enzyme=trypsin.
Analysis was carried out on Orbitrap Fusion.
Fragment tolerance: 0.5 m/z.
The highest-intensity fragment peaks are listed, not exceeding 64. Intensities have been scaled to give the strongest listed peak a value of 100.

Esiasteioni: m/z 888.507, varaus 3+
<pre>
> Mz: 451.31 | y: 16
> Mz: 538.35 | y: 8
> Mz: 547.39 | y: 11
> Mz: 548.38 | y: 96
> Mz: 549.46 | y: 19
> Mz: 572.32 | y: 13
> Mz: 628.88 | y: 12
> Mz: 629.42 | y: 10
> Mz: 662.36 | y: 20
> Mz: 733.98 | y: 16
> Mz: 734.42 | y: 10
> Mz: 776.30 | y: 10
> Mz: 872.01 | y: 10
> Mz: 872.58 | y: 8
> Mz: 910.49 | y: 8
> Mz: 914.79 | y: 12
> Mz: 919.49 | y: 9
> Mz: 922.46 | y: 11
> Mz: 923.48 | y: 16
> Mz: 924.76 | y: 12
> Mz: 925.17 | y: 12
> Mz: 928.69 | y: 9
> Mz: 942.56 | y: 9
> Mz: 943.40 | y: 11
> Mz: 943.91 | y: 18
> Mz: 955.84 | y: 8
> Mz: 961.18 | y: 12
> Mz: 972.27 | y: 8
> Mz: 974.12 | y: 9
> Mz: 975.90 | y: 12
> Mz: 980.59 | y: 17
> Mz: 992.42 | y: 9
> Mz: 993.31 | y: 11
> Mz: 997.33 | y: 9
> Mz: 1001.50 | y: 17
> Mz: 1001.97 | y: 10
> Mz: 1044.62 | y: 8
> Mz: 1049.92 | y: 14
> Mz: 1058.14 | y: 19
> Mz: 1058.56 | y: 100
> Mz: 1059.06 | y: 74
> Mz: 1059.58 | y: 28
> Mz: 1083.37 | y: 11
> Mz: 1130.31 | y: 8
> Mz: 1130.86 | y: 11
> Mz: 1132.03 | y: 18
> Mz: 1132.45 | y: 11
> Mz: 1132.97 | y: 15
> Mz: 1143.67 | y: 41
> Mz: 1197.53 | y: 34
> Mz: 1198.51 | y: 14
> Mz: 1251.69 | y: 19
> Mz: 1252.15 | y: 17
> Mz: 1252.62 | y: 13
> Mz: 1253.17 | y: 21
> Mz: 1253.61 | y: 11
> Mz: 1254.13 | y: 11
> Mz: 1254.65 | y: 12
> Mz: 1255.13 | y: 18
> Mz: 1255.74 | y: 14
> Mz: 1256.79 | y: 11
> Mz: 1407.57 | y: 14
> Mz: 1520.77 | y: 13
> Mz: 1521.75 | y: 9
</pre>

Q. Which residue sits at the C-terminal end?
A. The residue is lysine (K).

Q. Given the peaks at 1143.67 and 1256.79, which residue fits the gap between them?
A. The spacing comes out at 113.12. That corresponds to leucine or isoleucine (L/I), residue mass 113.08.

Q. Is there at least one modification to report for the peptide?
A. Yes. To be listed: a TMTpro tag on the N-terminus, carbamidomethylation on C6, a TMTpro tag on K12 and a TMTpro tag on K14.

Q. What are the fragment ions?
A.
| m/z | ion |
|---|---|
| 451.31 | y1 |
| 547.39 | b2 |
| 548.38 | y2 |
| 549.46 | y2 isotope |
| 572.32 | y4++ |
| 628.88 | y5++ |
| 662.36 | b3 |
| 733.98 | y7++ |
| 776.30 | b4 |
| 923.48 | b5 |
| 980.59 | y3 |
| 1001.50 | y11++ |
| 1058.56 | b12++ |
| 1143.67 | y4 |
| 1197.53 | b7 |
| 1198.51 | b7 isotope |
| 1256.79 | y5 |
| 1520.77 | b10 |
| 1521.75 | b10 isotope |

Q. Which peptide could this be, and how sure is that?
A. [TMTpro]-ELDNFC[Carbamidomethyl]NPIIYK[TMTpro]PK[TMTpro] [0.99]

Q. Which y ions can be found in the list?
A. y1, y2, y3, y4, y5, y7 and y11.